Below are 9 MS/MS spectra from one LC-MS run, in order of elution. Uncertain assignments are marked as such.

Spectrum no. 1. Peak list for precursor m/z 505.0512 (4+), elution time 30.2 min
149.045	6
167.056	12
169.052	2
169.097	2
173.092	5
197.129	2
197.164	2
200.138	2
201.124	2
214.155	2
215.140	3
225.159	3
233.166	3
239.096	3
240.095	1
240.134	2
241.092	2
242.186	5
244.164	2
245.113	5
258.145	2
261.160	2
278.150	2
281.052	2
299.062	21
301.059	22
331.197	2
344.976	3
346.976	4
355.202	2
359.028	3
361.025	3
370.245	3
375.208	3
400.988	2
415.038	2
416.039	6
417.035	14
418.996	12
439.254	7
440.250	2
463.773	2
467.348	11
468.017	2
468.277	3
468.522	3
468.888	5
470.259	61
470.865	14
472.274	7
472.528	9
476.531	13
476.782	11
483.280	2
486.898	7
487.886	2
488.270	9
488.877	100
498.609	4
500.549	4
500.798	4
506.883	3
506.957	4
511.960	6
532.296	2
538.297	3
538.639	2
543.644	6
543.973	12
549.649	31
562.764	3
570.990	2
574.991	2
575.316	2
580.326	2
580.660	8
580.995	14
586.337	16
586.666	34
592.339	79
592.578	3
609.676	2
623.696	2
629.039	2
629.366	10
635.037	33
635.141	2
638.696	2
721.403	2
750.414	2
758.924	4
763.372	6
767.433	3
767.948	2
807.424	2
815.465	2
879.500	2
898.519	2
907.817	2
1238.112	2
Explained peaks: none
Interpretation: not identified

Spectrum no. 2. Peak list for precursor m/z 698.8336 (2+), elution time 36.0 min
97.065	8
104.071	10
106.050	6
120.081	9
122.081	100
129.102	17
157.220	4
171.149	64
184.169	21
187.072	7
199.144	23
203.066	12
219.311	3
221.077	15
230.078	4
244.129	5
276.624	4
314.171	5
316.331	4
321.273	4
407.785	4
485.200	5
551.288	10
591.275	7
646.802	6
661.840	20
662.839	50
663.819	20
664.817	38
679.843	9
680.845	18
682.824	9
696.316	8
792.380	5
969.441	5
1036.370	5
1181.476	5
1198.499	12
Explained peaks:
106.050,y1
221.077,y2
696.316,y6
969.441,y9
1198.499,y11
199.144,b2
314.171,b3
203.066,y2-H2O
1181.476,y11-NH3
171.149,a2
120.081,imm(F)
Interpretation: VVDNTTAKEFADS, high
PTMs: none

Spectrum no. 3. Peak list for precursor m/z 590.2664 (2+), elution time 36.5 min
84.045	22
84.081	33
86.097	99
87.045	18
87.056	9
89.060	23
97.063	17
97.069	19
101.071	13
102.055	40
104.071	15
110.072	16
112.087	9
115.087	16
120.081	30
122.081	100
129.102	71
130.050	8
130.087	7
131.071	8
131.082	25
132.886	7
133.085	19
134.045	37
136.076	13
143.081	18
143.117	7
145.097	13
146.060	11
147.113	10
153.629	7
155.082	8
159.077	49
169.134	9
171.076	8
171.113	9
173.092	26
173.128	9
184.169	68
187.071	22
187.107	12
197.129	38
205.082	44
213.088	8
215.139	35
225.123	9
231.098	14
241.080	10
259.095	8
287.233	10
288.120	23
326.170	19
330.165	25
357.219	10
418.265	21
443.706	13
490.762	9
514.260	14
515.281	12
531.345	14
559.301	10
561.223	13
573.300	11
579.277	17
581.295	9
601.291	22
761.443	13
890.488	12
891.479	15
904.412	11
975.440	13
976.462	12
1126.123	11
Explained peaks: none
Interpretation: no reliable match

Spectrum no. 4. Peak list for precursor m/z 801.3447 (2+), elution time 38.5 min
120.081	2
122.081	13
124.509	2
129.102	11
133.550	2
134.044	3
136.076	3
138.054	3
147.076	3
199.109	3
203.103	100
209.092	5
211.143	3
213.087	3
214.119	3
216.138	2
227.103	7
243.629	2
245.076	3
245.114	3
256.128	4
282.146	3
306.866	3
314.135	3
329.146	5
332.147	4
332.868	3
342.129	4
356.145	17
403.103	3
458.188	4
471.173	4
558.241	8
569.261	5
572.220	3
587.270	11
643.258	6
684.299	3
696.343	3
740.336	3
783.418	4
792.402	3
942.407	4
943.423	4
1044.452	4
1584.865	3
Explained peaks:
203.103,y2
332.147,y3
558.241,y5
214.119,b2
329.146,b3
458.188,b4
1044.452,b10
314.135,y3-H2O
199.109,int PT
209.092,int EP-H2O
213.087,int DP
227.103,int EP
245.076,int DE
342.129,int DEP
356.145,int PEE
471.173,int DPEE
587.270,int PTTATD
Interpretation: VNDEPTTATDPEEPS, high
PTMs: none

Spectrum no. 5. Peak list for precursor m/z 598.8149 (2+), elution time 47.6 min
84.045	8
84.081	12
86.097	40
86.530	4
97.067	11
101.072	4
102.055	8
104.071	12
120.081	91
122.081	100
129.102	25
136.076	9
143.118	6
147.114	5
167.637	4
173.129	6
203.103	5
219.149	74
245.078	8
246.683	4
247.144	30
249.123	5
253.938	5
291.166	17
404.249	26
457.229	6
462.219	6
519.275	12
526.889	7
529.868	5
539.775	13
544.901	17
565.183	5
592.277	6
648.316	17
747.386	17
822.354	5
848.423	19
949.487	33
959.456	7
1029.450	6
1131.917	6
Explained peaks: none
Interpretation: unassigned

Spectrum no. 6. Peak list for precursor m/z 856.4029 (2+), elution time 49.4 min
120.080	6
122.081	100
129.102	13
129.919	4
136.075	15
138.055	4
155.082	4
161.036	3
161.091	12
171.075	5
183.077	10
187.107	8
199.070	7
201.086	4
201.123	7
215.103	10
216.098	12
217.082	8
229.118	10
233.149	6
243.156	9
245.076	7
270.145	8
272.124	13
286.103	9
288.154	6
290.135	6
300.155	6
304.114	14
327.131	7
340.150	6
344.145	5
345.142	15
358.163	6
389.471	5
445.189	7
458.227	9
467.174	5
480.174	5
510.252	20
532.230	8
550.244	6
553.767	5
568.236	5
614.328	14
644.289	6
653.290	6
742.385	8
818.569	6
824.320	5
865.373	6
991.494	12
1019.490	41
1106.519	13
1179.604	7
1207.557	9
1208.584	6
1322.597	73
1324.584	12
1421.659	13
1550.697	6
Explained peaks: none
Interpretation: unidentified

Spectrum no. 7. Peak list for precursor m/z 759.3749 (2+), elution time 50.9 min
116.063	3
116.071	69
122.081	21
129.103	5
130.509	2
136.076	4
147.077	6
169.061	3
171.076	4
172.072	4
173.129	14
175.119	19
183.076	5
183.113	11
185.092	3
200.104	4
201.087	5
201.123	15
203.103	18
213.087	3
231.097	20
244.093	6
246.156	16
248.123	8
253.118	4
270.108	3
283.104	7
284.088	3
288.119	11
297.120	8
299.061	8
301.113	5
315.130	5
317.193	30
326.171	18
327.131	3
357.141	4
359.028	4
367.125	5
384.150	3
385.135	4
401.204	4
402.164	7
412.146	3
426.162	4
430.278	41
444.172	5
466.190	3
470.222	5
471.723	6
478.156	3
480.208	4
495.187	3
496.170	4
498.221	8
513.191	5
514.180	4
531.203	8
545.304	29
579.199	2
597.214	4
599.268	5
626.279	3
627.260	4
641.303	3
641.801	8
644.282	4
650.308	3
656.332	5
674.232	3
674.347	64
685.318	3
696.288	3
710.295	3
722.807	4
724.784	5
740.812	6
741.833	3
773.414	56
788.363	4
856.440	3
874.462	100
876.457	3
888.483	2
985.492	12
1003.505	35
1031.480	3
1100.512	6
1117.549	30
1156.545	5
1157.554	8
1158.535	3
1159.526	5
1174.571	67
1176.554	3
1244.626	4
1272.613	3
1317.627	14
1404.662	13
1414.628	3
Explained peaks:
175.119,y1
246.156,y2
545.304,y5
674.347,y6
874.462,y8
231.097,b2
288.119,b3
531.203,b5
644.282,b6
656.332,y6-H2O
213.087,b2-H2O
270.108,b3-H2O
513.191,b5-H2O
514.180,b5-NH3
626.279,b6-H2O
627.260,b6-NH3
203.103,a2
283.104,int GEN-H2O
301.113,int GEN
402.164,int TGEN
Interpretation: ETGENLSLEEGIAR, high / ETGNELSLEEGIAR, very low
The order of two neighbouring residues is in doubt.
PTMs: none

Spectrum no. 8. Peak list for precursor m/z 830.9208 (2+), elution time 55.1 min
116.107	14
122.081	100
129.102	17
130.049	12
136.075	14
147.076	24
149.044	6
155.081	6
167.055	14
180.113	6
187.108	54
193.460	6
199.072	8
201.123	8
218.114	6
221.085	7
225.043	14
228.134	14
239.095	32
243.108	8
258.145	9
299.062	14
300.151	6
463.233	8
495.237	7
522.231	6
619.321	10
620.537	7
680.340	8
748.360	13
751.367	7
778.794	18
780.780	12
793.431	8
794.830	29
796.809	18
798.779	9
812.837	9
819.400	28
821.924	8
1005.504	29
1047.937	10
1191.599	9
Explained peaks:
187.108,y2
258.145,y3
680.340,y7
793.431,y8
1005.504,y10
1191.599,y12
228.134,b2
821.924,precursor-H2O++
463.233,int PDIH
619.321,int PDIHGV
Interpretation: LNQNSVPDIHGVEAPA, high
PTMs: none

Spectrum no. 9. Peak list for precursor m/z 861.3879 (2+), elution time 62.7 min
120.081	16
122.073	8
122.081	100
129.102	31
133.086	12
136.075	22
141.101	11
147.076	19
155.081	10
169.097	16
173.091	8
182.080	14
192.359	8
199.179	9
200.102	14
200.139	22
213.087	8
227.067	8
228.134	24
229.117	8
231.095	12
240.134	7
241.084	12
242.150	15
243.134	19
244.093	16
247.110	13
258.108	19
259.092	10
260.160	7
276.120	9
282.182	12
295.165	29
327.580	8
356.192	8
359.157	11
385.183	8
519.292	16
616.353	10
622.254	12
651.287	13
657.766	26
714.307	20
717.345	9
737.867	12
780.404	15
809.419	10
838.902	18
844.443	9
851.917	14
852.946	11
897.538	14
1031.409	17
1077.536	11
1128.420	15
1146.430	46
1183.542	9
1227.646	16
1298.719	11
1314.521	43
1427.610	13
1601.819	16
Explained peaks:
182.080,y1
295.165,y2
244.093,b2
1031.409,b9
1146.430,b10
622.254,b11++
1314.521,b12
657.766,b12++
1427.610,b13
714.307,b13++
227.067,b2-NH3
1128.420,b10-H2O
282.182,int PAL
136.075,imm(Y)
Interpretation: DQGYEHTAEDPALLY, very high
PTMs: none

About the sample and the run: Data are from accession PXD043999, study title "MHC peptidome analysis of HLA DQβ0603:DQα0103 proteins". Source organism: Homo sapiens. HLA class II DQB1*06:03:DQA1*01:03 proteins were purified from two EBV-transformed B cell lines and their bound peptides were identified by LC-MS/MS. The question is which HLA class I derived peptides are presented, in a line strongly reactive to a patient serum versus a weakly reactive one. Sample conditions: material: EBV-transformed B cell line, HLA-DQ peptidome. There was no protease digestion in this experiment. Run on Q Exactive, fragmented with HCD.